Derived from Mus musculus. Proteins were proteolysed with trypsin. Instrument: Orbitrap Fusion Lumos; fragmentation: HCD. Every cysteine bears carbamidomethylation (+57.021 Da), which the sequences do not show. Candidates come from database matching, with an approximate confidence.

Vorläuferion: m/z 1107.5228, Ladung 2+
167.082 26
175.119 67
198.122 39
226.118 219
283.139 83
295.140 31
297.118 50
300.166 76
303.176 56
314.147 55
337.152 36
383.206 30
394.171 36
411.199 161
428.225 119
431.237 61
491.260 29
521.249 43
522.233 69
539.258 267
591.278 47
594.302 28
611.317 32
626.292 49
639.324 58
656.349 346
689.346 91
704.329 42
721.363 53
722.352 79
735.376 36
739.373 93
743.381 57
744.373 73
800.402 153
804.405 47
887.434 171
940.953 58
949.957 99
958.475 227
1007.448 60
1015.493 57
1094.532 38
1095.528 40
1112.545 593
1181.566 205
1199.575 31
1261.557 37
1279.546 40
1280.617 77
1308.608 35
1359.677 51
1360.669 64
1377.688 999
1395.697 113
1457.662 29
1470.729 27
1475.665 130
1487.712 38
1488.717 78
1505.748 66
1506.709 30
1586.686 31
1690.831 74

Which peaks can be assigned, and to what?
175.119 = y1 | 303.176 = y2 | 431.237 = y3 | 656.349 = y5 | 743.381 = y6 | 800.402 = y7 | 887.434 = y8 | 1015.493 = y9 | 1112.545 = y10 | 1279.546 = y11 | 1475.665 = y13 | 611.317 = b6 | 739.373 = b7 | 639.324 = y5-NH3 | 1094.532 = y10-H2O | 1095.528 = y10-NH3 | 1181.566 = y11-H3PO4 | 1377.688 = y13-H3PO4 | 1457.662 = y13-H2O | 689.346 = y13-H3PO4²⁺ | 1505.748 = y14-H3PO4 | 1586.686 = y14-NH3 | 1690.831 = y16-H3PO4 | 958.475 = y18-H3PO4²⁺ | 721.363 = b7-H2O | 722.352 = b7-NH3 | 198.122 = internal-PQ-CO | 226.118 = internal-PQ | 283.139 = internal-PQG | 314.147 = internal-QGQ | 411.199 = internal-PQGQ | 539.258 = internal-PQGQQ

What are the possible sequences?
1. LSPQGQQPVS(ph)PQSGSPQQQR, 99%

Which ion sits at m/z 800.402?
The m/z 800.402 peak is y7, meaning the last 7 residues (GSPQQQR), charge 1+.

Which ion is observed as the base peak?
m/z: 1377.688 | Ion: y13-H3PO4 | Description: the last 13 residues (PVSPQSGSPQQQR), charge 1+ after loss of phosphoric acid

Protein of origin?
Synapsin-3 (Syn3, Q8JZP2), residues 460 to 479.

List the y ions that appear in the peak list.
y1, y2, y3, y5, y6, y7, y8, y9, y10, y11 and y13.